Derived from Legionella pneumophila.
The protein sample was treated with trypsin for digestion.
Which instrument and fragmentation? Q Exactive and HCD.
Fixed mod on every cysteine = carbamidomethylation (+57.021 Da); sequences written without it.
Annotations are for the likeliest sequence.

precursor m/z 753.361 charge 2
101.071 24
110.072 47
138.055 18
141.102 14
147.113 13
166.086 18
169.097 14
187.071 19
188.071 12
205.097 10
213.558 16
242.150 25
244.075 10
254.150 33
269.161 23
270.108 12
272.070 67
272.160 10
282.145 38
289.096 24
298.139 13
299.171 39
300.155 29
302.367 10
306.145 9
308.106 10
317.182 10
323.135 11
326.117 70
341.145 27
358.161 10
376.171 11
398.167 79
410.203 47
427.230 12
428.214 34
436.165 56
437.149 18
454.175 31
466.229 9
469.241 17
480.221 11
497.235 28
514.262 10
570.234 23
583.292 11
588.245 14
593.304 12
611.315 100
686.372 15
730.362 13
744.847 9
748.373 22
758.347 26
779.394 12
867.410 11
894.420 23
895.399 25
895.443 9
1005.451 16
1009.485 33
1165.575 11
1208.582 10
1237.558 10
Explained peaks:
m/z 101.07: imm. Q
m/z 141.10: a2
m/z 147.11: y1
m/z 169.10: b2
m/z 298.14: b3
m/z 466.23: b5-H2O
m/z 744.85: prec-NH3++
m/z 779.39: y7
m/z 894.42: y8
m/z 1005.45: y9-NH3
m/z 1208.58: y11
Leading candidate: APESVQDAFDDAIK
Est. probability: 0.90
Elemental formula: C65H100N16O25 | Theoretical neutral mass: 1504.7046 Da | Backbone bonds with an ion: 5 of 13 | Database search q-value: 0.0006 | Organism: Legionella pneumophila | Observed mass: 1504.707 Da | Stretches of unproven order: A1-P2, S4-Q6, A8-I13